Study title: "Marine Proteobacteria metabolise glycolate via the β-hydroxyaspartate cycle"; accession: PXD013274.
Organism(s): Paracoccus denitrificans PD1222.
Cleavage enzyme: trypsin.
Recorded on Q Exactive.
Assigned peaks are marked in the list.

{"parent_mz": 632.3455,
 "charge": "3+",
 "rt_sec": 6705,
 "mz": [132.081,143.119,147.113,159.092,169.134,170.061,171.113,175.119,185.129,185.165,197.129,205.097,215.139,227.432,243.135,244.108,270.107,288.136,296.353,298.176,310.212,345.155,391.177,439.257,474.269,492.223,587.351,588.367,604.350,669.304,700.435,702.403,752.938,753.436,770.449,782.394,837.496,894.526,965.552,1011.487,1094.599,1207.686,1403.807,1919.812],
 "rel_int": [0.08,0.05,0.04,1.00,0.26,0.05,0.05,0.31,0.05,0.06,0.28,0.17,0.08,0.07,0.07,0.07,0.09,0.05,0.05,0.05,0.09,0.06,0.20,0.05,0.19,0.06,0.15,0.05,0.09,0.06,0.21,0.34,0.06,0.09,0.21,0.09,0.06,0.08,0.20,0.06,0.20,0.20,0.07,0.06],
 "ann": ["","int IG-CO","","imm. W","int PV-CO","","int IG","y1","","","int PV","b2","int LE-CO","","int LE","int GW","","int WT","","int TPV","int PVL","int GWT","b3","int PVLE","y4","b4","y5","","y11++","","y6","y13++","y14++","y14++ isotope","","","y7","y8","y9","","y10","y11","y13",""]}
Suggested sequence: FGWTPVLEAGHIIGLER (very strong)
Modified residues: none; Chemical formula: C89H135N23O23; Theoretical neutral mass: 1894.0101 Da; Error: +2.4 ppm; Protein match: Glutamate--cysteine ligase (Pden_2845, A1B5Y5); Residues: 72-88; Protein's organism: Paracoccus denitrificans